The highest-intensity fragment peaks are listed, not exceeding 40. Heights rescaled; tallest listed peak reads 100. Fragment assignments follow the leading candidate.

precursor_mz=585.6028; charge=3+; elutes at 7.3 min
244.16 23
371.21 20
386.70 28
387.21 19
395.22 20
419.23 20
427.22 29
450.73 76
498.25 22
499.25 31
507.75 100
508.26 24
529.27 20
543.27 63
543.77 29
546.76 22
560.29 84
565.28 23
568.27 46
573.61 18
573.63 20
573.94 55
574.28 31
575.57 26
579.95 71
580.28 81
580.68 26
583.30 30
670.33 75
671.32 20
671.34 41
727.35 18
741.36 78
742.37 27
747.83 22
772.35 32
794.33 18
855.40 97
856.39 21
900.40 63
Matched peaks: y2 244.16, y7^2+ 371.21, b8^2+ 386.70, y8-18^2+ 419.23, b9^2+ 450.73, b10^2+ 507.75, b11^2+ 543.27, b6 560.29, y5-18 565.28, precursor-18^3+ 579.95, y5 583.30, y6 670.33, y6 13C 671.32, y7 741.36, y7 13C 742.37, b8 772.35, y8 855.40, y8 13C 856.39, b9 900.40
Sequence: TGDKASPDQNASTHTPQ (prob. 90%)
Mods: none | Formula: C70H111N23O30 | Intensity explained: 61% | Species: Homo sapiens | Residues the ladder does not order: T1-S6, P7-D8, T13-T15, P16-Q17

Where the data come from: Species sampled: Homo sapiens. Experimental condition: material: neural retina; clinical group: healthy (no visual impairment). Protein digestion was performed with chymotrypsin. Instrument for these spectra: timsTOF Pro 2. Fragment m/z values are accurate only to about 0.5.